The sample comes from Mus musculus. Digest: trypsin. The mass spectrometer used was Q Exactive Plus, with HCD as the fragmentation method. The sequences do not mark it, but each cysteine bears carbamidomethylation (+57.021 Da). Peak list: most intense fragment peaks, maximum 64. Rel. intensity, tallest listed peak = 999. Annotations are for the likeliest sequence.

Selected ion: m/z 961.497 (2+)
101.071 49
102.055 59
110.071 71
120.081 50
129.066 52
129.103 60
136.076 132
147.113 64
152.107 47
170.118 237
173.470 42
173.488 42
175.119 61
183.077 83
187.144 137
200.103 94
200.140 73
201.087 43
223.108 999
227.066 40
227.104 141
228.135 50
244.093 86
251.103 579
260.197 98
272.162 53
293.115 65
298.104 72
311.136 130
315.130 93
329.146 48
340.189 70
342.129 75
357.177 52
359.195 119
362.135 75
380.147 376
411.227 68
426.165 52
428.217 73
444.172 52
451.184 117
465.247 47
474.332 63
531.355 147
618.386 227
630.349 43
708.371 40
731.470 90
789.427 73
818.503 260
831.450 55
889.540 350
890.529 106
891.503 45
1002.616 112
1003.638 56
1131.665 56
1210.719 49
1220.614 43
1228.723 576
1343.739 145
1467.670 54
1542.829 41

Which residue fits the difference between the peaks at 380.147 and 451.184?
The gap amounts to 71.037; the matching residue is alanine (A) at residue mass 71.037.

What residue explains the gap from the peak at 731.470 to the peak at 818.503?
The spacing comes out at 87.033. That corresponds to serine (S), residue mass 87.032.

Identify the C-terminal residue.
Lysine (K)

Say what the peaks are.
y1 +K: 147.11
y2 +L: 260.20
y3 +K(+86.04): 474.33
y4 +G: 531.36
y5 +S: 618.39
y6 +L: 731.47
y7 +S: 818.50
y8 +A: 889.54
y9 +I: 1002.62
y10 +E: 1131.67
y11 +P: 1228.72
y12 +D: 1343.74
y14 +AQ: 1542.83
b2 +SY: 251.10
b3 +E: 380.15
b4 +A: 451.18
y1-H2O: 129.10
y11-H2O: 1210.72
b3-H2O: 362.14
a2: 223.11
int(EA-H2O): 183.08
int(AQ): 200.10
int(EA): 201.09
int(PE): 227.10
int(QD): 244.09
int(GK(+86.04)): 272.16
int(YE): 293.12
int(EAQ-H2O): 311.14
int(AQD): 315.13
int(EAQ): 329.15
int(PEI): 340.19
int(DPE): 342.13
int(SGK(+86.04)): 359.20
int(PEIA): 411.23
int(EAQD): 444.17
imm. Q: 101.07
imm. E: 102.06
imm. Y: 136.08

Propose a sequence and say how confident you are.
SYEAQDPEIASLSGK(+86.04)LK
Conf.: 0.90
Alternative assignments: none